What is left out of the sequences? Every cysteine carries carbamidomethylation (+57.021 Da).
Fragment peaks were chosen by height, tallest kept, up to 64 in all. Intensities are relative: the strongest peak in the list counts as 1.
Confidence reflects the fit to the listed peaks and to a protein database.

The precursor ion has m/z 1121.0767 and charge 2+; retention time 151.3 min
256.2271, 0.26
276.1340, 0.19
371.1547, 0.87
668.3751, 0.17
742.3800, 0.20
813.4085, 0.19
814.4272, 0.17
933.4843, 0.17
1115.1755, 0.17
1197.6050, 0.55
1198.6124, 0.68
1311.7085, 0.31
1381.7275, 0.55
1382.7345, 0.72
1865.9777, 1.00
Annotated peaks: b3 at 276.1340; internal-PGTD at 371.1547; y6 at 742.3800; y7 at 813.4085; y11 at 1197.6050; y11 iso1 at 1198.6124; y13 at 1381.7275; y13 iso1 at 1382.7345
Peptide: AGFTPGTDIALGLDVAATEFFK, 60%
Observed mass: 2240.139 Da

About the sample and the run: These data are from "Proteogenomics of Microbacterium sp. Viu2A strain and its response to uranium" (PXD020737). Taxon: Microbacterium sp. The sample: strain: Viu2A. Cleaved with trypsin. For these measurements the instrument was Q Exactive HF.